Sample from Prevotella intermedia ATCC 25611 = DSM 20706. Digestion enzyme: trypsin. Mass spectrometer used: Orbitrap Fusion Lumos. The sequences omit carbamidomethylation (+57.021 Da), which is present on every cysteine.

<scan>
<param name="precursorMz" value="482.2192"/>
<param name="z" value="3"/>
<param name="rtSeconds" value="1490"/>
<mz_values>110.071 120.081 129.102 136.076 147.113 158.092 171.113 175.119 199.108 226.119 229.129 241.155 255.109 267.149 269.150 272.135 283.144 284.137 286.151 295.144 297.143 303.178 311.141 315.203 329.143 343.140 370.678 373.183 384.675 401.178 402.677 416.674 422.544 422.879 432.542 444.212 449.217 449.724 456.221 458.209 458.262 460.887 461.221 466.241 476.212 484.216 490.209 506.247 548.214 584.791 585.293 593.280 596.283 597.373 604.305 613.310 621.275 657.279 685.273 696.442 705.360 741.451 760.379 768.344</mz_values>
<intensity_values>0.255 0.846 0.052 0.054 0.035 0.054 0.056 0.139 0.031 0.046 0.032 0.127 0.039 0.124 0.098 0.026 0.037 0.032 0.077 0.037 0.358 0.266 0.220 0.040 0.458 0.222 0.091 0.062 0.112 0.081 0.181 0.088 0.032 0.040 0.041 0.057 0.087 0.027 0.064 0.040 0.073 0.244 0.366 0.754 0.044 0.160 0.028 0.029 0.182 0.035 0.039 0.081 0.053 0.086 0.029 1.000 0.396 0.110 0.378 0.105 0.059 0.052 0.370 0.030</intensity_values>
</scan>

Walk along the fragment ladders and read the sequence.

With m/z 482.2192 and charge 3+, the precursor has a neutral mass of 1443.636 Da.

We read the y series from the C-terminus, starting from water plus a proton (19.018):
y1 175.119: +156.101 = R
y? 303.178: +128.059 = a gap that may be Q, or A + G (this step gives no order)
y? 466.241: +163.063 = Y
y? 613.310: +147.069 = F
y? 760.379: +147.069 = F
Remainder from the last y ion to MH+: 684.26 = a gap (residues unknown)

b ladder, starting at 1.007 for a proton, read from the N-terminus:
b2 272.135: +271.128 = a gap that may be D + R (this step gives no order)
b3 401.178: +129.043 = E
b4 548.214: +147.036 = M(+15.99)
b5 685.273: +137.059 = H

These singly charged ions give only part of the sequence: (271.128 Da)EM(ox)HFFY(128.059 Da)R.

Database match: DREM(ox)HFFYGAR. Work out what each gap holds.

271.128: DR, 271.128 by calculation
128.059: GA, 128.059 by calculation
Peptide mass: 1443.635 Da (calculated).

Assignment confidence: 0.99
Peak labels:
613.31: y5
120.08: imm. F
466.24: y4
621.28: b5-CH4SO
685.27: b5
760.38: y6
461.22: precursor-CH4SO^3 isotope
303.18: y3
110.07: imm. H
460.89: precursor-CH4SO^3
343.14: b5^2
311.14: int. FY
548.21: b4
484.22: b4-CH4SO
175.12: y1
267.15: int. FF-CO
657.28: a5
416.67: b6^2
401.18: b3
286.15: y3-NH3
373.18: a3
136.08: imm. Y
158.09: y1-NH3
596.28: y5-NH3
476.21: precursor-H2O^3
458.21: int. FFY
255.11: b2-NH3
283.14: int. FY-CO
295.14: int. FF
229.13: y2-NH3
768.34: b6-CH4SO
490.21: b7^2
272.14: b2